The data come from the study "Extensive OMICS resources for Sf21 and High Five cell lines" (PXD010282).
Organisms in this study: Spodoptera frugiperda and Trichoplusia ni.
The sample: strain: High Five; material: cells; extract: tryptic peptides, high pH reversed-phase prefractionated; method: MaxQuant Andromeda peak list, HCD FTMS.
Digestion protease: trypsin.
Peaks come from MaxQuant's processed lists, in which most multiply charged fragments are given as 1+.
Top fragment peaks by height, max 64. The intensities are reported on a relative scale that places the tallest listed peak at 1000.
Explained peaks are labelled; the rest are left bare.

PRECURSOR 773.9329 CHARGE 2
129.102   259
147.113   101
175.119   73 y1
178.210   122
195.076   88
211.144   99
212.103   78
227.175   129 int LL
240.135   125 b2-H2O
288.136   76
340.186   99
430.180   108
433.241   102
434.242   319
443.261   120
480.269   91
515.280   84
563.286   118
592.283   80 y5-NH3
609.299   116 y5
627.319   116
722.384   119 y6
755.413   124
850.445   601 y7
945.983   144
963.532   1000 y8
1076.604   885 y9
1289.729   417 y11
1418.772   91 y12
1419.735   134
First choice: KENVLLQLEAAYR
Estimated probability: 0.99
Formula: C69H115N19O21; Theoretical neutral mass: 1545.8515 Da; Mass error: -0.2 ppm; Bond coverage: 8 of 12; Residues the ladder does not order: N3-V4, E9-Y12